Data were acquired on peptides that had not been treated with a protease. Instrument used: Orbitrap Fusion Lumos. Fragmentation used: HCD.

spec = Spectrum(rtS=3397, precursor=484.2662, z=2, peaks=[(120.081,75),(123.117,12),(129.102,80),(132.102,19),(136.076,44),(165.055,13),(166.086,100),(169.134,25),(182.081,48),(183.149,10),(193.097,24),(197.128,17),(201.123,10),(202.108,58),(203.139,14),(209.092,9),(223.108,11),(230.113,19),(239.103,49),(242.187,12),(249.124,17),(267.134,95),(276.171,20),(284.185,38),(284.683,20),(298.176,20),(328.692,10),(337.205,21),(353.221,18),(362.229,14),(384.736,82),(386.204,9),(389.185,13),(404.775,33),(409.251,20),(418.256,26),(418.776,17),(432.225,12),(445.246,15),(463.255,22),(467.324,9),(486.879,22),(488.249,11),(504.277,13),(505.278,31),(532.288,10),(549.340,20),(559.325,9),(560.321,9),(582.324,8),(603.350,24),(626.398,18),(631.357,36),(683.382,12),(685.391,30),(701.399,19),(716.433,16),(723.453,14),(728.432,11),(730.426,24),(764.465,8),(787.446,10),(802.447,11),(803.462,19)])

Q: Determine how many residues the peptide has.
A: 8 residues in total.

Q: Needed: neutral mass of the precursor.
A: The neutral mass is 966.518 Da, from (m/z − 1.00728) × 2.

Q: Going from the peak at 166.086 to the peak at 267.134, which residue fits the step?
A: The distance between the peaks is 101.048, which fits the residue mass of threonine (T), 101.048.

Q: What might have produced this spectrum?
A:
1. FKTQPVTF | secure

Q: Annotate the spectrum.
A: 166.086 -> y1 | 267.134 -> y2 | 463.255 -> y4 | 276.171 -> b2 | 505.278 -> b4 | 701.399 -> b6 | 802.447 -> b7 | 249.124 -> y2-H2O | 445.246 -> y4-H2O | 488.249 -> b4-NH3 | 683.382 -> b6-H2O | 298.176 -> int. PVT | 120.081 -> immonium F
Likely interfering peptide: YSLVSREL/2 at m/z 483.77, with 132.102 -> y1 | 504.277 -> y4 | 603.350 -> y5 | 716.433 -> y6 | 803.462 -> y7